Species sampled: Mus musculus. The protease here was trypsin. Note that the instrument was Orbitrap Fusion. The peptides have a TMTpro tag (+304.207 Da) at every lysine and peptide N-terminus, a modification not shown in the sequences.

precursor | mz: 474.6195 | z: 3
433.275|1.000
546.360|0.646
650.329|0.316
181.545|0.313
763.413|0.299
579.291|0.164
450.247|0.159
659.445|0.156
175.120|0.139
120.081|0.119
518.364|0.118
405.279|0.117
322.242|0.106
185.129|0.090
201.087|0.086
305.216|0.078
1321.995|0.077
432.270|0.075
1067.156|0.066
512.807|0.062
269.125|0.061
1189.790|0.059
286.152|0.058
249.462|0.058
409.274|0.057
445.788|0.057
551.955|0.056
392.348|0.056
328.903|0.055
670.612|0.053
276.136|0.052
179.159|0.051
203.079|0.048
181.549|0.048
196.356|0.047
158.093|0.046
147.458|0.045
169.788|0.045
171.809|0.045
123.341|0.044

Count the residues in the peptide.
Length: 9 residues.

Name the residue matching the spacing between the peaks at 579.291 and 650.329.
The step is 71.038; alanine (A) has residue mass 71.037 and matches it.

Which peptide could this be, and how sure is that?
QILIAEFQR, probability 0.99

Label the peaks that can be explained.
b1 = 433.275; b2 = 546.360; y5 = 650.329; y6 = 763.413; y4 = 579.291; y3 = 450.247; b3 = 659.445; y1 = 175.120; F immonium = 120.081; a2 = 518.364; a1 = 405.279; IA internal = 185.129; AE internal = 201.087; whole tag = 305.216; y2-NH3 = 286.152; FQ internal = 276.136; y1-NH3 = 158.093

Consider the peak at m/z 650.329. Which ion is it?
The peak at m/z 650.329 is y5: the last 5 residues (AEFQR), charge 1+.

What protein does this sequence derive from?
Histone deacetylase 4 (Hdac4, Q6NZM9), residues 86 to 94.